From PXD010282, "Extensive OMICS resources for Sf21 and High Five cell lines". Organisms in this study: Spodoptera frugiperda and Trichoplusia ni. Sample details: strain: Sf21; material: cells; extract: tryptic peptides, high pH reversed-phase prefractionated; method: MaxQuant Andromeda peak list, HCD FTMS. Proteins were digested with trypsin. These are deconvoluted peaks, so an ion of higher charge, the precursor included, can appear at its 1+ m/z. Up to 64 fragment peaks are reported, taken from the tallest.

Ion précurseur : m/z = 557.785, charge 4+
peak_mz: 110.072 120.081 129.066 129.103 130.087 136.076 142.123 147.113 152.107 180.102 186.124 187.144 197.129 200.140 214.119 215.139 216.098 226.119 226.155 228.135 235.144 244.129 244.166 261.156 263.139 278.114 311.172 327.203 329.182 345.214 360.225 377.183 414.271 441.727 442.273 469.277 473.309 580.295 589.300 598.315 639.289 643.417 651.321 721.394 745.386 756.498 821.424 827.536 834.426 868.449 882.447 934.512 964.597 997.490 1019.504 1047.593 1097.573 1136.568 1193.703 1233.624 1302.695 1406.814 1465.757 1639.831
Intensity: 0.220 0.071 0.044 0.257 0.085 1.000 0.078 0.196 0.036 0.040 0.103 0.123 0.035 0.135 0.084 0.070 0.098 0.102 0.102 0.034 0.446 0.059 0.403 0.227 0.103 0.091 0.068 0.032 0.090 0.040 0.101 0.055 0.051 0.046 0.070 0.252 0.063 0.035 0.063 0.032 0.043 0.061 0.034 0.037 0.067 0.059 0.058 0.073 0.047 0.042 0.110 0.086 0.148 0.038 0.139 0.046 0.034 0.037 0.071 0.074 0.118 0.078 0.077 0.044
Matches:
1. LTNIM(ox)SSYGLLHHFEPGAPK 99%
PTMs: oxidation on M5
Calculated monoisotopic mass: 2227.1096 Da
Explained intensity: 66%
Measured neutral mass: 2227.111 Da
Fragment ions:
136.076 immonium Y
235.144 y5++
244.166 y2
129.103 y1-H2O
469.277 y5
110.072 immonium H
147.113 y1
1019.504 y9
200.140 int NI-CO
187.144 a2
1302.695 y12
882.447 y8
226.155 y2-H2O
226.119 int PGA
216.098 int TN
329.182 b3
130.087 y1-NH3
1465.757 y13
120.081 immonium F
215.139 b2
311.172 b3-H2O
745.386 y7
589.300 b5
441.727 y8++
129.066 int GA
1639.831 y15
197.129 b2-H2O
228.135 int NI
598.315 y6